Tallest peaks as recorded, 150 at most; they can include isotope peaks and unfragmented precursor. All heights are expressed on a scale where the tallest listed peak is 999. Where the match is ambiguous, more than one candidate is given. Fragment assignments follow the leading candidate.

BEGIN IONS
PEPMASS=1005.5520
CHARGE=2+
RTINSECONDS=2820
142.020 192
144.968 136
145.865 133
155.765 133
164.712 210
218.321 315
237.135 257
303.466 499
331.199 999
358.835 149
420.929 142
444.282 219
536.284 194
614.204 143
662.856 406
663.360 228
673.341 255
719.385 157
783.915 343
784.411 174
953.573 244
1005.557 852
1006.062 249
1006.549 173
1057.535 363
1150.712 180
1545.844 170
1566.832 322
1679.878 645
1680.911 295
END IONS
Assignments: 331.20: y3+, 444.28: y4+, 953.57: y9+, 1545.84: y15+, 237.14: b2+, 536.28: b5+, 673.34: b6+, 1057.54: b10+, 662.86: b13++, 719.39: b14++, 1566.83: b15+, 783.92: b15++, 1679.88: b16+, 1005.56: prec++, 663.36: b13++ M+1, 784.41: b15++ M+1, 1006.06: prec++ M+1
First choice: HVIDAHTSPVPAVLEIPSK (prob. 99%)
PTMs: none | Chemical formula: C91H148N24O27 | Calculated mass: 2009.0946 Da | Error: -2.6 ppm | Intensity explained: 69% | Source protein: V-type proton ATPase subunit F 1 (Vha14-1, Q24583) | Location: 80-98 | Taxon: Drosophila melanogaster | Order taken from the database: H1-V2, I3-D4, T7-V10, P11-V13, P17-K19

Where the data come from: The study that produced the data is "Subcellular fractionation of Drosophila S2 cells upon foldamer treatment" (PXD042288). This sample is of Drosophila melanogaster origin. Conditions of this sample: material: cultured cells; medium: Schneider's Drosophila medium; time: 48 h. Enzymatic digestion was performed using trypsin. Instrument: Q Exactive HF; fragmentation: HCD.